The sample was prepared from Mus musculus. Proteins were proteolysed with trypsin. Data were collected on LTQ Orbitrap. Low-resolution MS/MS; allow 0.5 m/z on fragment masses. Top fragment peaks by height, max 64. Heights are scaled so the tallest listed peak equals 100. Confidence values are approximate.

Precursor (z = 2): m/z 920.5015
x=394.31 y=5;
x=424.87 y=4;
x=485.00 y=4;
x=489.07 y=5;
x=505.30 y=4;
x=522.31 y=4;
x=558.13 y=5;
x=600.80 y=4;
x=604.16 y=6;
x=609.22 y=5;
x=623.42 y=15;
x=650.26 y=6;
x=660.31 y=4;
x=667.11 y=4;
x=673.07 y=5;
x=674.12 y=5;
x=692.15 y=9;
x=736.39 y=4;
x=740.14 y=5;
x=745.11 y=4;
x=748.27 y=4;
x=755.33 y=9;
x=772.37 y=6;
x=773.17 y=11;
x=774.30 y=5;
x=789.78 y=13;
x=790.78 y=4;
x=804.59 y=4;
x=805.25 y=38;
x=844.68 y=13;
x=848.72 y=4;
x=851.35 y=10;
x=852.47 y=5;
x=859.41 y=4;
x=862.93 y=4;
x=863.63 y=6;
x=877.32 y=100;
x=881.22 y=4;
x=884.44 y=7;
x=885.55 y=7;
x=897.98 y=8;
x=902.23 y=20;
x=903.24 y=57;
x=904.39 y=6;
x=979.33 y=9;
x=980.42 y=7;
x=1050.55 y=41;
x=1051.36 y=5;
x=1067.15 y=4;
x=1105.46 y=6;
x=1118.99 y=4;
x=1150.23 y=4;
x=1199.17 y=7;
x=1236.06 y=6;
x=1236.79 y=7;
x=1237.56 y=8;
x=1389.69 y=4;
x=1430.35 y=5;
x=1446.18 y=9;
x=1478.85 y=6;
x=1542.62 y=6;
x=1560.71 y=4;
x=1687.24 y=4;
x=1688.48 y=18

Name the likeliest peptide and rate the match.
VYVGNASVAQDITQLQK[+6.0201]
Match confidence: almost certain, 99%

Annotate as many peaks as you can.
1050.55 → y9
623.42 → y5
789.78 → y15²⁺
851.35 → y7
979.33 → y8
980.42 → y8+i
1236.79 → y11
1478.85 → y14
772.37 → b8-H2O
604.16 → b6
1051.36 → y9+i
394.31 → y3
852.47 → y7+i
740.14 → y14²⁺
736.39 → y6
522.31 → y4

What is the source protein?
Dual specificity protein phosphatase 3 (Dusp3, Q9D7X3), residues 37 to 53.

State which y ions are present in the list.
y3, y4, y5, y6, y7, y8, y9, y11, y14 and y15.